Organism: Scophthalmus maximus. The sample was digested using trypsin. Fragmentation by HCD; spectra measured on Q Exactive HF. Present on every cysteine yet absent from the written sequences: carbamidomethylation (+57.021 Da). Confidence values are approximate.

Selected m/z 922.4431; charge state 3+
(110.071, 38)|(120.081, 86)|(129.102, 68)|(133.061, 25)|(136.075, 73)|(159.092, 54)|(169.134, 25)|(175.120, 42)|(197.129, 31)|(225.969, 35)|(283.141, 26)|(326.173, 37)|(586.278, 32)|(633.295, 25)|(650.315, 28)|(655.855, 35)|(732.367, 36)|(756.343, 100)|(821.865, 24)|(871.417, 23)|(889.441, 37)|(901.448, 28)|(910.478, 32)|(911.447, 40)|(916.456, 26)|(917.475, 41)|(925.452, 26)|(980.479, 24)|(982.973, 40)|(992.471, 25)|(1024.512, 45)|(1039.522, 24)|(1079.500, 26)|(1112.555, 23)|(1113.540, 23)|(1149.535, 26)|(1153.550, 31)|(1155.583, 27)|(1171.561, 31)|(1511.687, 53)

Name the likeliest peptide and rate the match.
1) VPEVDEIEIVMPN[Deamidated]QHYFTIDM[Oxidation]TK (0.90)
2) VPEVDEIEIVMPNQ[Deamidated]HYFTIDM[Oxidation]TK (0.05)
The site of the modification is ambiguous.

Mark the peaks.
{"871.42": "y7+", "1171.56": "y9+", "586.28": "y9++", "650.32": "y10++", "1511.69": "y12+", "756.34": "y12++", "821.87": "y13++", "992.47": "y16++", "1113.54": "y18++", "197.13": "b2+", "326.17": "b3+", "911.45": "b8+", "1024.51": "b9+", "129.10": "y1-H2O+", "1153.55": "y9-H2O+", "169.13": "a2+", "110.07": "imm(H)", "120.08": "imm(F)", "136.08": "imm(Y)"}

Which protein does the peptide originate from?
Uricase (uox, A0A8D2ZJ70), residues 273 to 295; number of other genes with the same peptide: 2.